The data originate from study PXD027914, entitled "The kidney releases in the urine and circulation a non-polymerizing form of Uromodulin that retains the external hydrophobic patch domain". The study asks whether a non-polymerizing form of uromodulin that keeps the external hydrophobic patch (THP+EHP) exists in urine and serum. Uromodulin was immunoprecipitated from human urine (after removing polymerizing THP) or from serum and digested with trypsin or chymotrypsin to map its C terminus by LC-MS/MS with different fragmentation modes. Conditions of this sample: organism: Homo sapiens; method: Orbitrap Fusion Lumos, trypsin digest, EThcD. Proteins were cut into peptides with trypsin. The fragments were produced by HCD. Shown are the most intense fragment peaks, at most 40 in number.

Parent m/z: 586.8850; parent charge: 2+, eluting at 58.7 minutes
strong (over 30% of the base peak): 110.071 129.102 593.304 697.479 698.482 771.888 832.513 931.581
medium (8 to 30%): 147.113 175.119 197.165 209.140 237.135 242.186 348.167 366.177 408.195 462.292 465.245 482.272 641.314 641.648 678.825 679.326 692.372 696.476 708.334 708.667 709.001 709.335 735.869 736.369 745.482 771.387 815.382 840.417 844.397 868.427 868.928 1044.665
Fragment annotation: 147.11 = y1 +K, 462.29 = y4 +TTL, 745.48 = y7 +GIL, 832.51 = y8 +S, 931.58 = y9 +V, 1044.67 = y10 +I, 242.19 = b2 +KI, 129.10 = y1-H2O
Interpretation: KIVSGILTTLK, probability 99%
Mods: none; Elemental formula: C54H101N13O15; Cleavages seen: 6 of 10; Residues the ladder does not order: G5-L7, T8-L10
Likely interfering peptide: HVEVQVLSDGQGHAIHLGDRDC(cam)SLQR/5 at m/z 586.09, with 175.12 = y1, 237.14 = b2, 366.18 = b3, 465.25 = b4, 593.30 = b5, 692.37 = b6